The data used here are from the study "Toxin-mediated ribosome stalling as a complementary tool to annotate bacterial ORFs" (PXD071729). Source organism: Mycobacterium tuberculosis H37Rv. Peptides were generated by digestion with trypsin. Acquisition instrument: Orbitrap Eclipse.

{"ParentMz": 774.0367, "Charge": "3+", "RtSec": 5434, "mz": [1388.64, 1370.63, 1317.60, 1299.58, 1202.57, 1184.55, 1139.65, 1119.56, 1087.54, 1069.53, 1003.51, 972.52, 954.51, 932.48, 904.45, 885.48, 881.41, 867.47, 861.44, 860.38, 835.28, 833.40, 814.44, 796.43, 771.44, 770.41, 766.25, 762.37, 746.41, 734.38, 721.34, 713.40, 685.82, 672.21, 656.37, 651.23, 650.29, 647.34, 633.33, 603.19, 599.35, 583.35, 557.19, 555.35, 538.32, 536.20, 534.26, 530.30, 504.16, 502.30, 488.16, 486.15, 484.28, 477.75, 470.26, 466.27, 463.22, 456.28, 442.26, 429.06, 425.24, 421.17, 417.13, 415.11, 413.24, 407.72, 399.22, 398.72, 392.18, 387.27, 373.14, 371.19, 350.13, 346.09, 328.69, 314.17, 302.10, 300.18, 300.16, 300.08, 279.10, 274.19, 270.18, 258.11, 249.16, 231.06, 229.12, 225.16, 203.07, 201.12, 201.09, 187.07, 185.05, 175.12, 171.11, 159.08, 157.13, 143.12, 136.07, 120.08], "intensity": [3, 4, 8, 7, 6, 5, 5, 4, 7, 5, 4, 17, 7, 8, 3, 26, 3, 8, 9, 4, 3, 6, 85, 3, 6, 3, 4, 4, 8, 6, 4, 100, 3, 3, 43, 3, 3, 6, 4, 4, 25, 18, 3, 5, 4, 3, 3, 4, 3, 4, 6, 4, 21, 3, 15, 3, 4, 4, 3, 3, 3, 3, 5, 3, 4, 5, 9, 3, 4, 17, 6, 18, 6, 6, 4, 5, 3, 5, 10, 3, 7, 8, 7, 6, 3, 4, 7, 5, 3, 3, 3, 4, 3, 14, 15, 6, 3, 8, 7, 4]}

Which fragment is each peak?
- imm. Y, 136.07
- a2, 143.12
- SA internal, 159.08
- b2, 171.11
- y1, 175.12
- DS-H2O internal, 185.05
- DA internal, 187.07
- EA internal, 201.09
- VE-CO internal, 201.12
- DS internal, 203.07
- VE internal, 229.12
- DD internal, 231.06
- DAA internal, 258.11
- b3, 270.18
- y2, 274.19
- YD internal, 279.10
- AVE internal, 300.16
- y5++, 300.18
- ADD internal, 302.10
- EAL internal, 314.17
- y6++, 328.69
- DDD internal, 346.09
- YDA internal, 350.13
- AVEA internal, 371.19
- DAAD internal, 373.14
- y3, 387.27
- LYD internal, 392.18
- y8-H2O++, 398.72
- b4, 399.22
- y8++, 407.72
- VEAL internal, 413.24
- ADDD internal, 417.13
- YDAA internal, 421.17
- PDLV internal, 425.24
- a5, 442.26
- ALYD internal, 463.22
- b5, 470.26
- y10-H2O++, 477.75
- y4, 502.30
- a6, 555.35
- b6, 583.35
- y5, 599.35
- y13-H2O++, 650.29
- y6, 656.37
- y14-H2O++, 685.82
- y7, 713.40
- y15-H2O++, 721.34
- b7, 746.41
- y8-H2O, 796.43
- y8, 814.44
- y17-H2O++, 860.38
- b8, 861.44
- y9-H2O, 867.47
- y9, 885.48
- b9, 932.48
- y10-H2O, 954.51
- y10, 972.52
- b10, 1003.51
- y11-H2O, 1069.53
- y11, 1087.54
- y12-H2O, 1184.55
- y12, 1202.57
- y13-H2O, 1299.58
- y13, 1317.60
- y14-H2O, 1370.63
- y14, 1388.64

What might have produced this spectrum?
VAVEALYDAADDDSATGGPDLVR (prob. 0.99)